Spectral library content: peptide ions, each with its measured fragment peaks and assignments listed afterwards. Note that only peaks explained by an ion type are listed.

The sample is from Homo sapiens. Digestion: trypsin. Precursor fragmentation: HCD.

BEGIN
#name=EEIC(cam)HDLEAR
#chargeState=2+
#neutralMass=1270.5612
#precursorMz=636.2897
110.072 Th / 17 = imm(H)
133.043 Th / 25 = imm(C(cam))
175.119 Th / 30 = y(1)
231.098 Th / 24 = a(2)
241.082 Th / 14 = b(2)-H2O
246.156 Th / 72 = y(2)
259.093 Th / 61 = b(2)
370.689 Th / 18 = y(6)²⁺
375.200 Th / 15 = y(3)
442.191 Th / 12 = y(7)-NH3²⁺
450.704 Th / 48 = y(7)²⁺
488.284 Th / 33 = y(4)
507.246 Th / 45 = y(8)²⁺
603.309 Th / 49 = y(5)
627.283 Th / 100 = precursor-H2O²⁺
740.370 Th / 94 = y(6)
766.282 Th / 12 = b(6)-H2O
784.290 Th / 10 = b(6)
900.402 Th / 90 = y(7)
1013.485 Th / 25 = y(8)
END
Posterior probability: 99%